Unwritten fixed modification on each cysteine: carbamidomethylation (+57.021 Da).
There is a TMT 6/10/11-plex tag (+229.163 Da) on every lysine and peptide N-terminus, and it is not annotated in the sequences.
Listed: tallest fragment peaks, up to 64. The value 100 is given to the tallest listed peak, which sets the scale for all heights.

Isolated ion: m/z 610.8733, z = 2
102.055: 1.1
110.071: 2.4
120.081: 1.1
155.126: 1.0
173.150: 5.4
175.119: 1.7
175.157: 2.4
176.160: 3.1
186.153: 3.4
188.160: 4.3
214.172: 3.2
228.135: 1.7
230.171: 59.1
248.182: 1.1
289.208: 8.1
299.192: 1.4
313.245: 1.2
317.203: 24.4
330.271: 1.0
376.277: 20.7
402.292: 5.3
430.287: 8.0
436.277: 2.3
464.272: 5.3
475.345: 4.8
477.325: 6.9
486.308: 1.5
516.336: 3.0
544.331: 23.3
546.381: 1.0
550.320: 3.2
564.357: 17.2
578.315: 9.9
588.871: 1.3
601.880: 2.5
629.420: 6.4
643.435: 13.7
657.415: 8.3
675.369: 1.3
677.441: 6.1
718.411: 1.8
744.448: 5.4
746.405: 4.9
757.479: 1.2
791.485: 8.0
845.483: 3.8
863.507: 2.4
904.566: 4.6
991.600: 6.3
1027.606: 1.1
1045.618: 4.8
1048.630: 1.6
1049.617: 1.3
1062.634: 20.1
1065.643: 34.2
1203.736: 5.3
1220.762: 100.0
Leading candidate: SFNPAVK
Match confidence: near certain, 99%
Modified residues: only the fixed ones | Molecular formula: C51[13C]8H95N11[15N]2O14 | Calculated mass: 1219.7331 Da | Precursor error: -0.8 ppm | Matched intensity: 34% | Organism: Homo sapiens | Neutral mass: 1219.732 Da | Order not fixed by the main ion series: none
Peak assignments: 120.08 [imm. F], 230.17 [whole tag], 289.21 [a1], 317.20 [b1], 376.28 [y1], 436.28 [a2], 464.27 [b2], 475.35 [y2], 546.38 [y3], 550.32 [a3], 578.32 [b3], 643.44 [y4], 675.37 [b4], 718.41 [a5], 746.41 [b5], 757.48 [y5]

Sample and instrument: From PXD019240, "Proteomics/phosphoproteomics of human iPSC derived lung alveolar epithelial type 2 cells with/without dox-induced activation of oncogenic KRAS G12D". Organism(s): Homo sapiens. Recorded for this sample: strain: iPSC line with NKX2-1 GFP and SFTPC tdTomato reporters; material: iPSC-derived alveolar epithelial type 2 cells; genotype: doxycycline-inducible KRAS G12D in AAVS1; extract: whole proteome; tmt mix: doxycycline vs vehicle. The proteins underwent trypsin digestion. Run on Q Exactive HF-X. Charge deconvolution was applied to those fragments whose charge was readable.